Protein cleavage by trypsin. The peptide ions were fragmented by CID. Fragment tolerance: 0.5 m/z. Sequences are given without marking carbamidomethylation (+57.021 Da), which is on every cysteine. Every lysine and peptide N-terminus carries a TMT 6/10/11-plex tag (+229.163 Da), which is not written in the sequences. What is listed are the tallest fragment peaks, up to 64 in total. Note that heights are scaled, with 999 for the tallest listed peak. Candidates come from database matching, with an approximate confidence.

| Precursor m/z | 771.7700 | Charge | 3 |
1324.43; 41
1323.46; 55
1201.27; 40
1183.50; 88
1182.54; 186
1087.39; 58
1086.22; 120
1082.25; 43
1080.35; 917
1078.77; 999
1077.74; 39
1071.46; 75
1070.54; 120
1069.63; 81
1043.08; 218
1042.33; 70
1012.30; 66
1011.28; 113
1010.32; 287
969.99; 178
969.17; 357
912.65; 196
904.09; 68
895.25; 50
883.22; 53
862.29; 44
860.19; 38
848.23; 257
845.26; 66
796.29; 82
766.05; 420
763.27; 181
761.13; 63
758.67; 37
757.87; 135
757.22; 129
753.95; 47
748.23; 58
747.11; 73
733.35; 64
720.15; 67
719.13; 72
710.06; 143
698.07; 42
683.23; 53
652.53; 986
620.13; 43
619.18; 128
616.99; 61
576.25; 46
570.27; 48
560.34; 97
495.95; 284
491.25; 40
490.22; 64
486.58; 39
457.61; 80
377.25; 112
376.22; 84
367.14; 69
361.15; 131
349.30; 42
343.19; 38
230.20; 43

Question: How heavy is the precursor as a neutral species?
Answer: That works out to 2312.288 Da: (m/z − 1.00728) × 3.

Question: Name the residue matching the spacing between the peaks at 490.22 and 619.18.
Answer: Peak-to-peak difference 128.96; matches glutamate (E), residue mass 129.04.

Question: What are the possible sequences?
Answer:
1) FIEFEDALEQEKK (confidence 99%)

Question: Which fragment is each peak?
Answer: 367.14: y2^2, 376.22: y1, 377.25: b1, 490.22: b2, 495.95: y4^2, 560.34: y5^2, 616.99: y6^2, 619.18: b3, 620.13: b3 iso1, 652.53: y7^2, 710.06: y8^2, 733.35: y2, 848.23: y10^2, 862.29: y3, 895.25: b5, 912.65: y11^2, 969.17: y12^2, 1010.32: b6, 1011.28: b6 iso1, 1323.46: b9, 1324.43: b9 iso1

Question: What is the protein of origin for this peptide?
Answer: C-Jun-amino-terminal kinase-interacting protein 3 (Mapk8ip3, Q9ESN9), residues 108 to 120.

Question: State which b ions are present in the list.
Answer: b1, b2, b3, b5, b6 and b9.

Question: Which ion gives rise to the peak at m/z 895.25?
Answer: The identity of the m/z 895.25 peak is b5: the first 5 residues (FIEFE), charge 1+.